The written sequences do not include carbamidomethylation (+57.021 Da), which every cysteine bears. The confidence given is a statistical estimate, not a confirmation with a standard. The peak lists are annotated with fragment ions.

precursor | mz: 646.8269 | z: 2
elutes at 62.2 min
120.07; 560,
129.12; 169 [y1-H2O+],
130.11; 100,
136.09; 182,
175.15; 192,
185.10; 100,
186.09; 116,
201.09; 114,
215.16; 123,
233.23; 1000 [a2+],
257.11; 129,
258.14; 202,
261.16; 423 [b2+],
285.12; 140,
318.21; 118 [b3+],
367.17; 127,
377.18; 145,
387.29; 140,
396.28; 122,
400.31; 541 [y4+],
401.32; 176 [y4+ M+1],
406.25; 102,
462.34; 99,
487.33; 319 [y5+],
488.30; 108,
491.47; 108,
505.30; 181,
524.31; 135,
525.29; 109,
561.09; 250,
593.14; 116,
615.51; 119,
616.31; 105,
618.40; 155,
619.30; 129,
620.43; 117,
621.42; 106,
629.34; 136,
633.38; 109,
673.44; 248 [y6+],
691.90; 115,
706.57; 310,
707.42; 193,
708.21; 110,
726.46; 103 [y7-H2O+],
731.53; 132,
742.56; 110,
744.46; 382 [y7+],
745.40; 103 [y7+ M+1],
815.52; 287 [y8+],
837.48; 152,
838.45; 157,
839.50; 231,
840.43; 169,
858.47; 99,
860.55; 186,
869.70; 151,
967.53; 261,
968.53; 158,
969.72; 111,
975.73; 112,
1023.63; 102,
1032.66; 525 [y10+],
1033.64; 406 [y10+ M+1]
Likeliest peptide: FLGCAAWSPGVK (firm, 99%)
Calculated monoisotopic mass: 1291.6383 Da
Precursor mass error: +0.7 ppm
Matched intensity: 39%
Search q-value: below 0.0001
Source protein: Uncharacterized protein (TGME49_297460, S8GJX1)
Protein positions: 260-271
Organism: Toxoplasma gondii
Measured neutral mass: 1291.639 Da

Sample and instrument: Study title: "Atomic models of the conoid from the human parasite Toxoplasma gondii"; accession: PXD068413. The biological source of the sample is Toxoplasma gondii. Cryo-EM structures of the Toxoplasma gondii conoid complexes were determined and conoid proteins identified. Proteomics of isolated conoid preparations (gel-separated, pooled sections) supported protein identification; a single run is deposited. The peptides result from digestion with trypsin. The mass spectrometer used for acquisition was Orbitrap Eclipse. The fragment scans are low resolution (about ±0.5 m/z).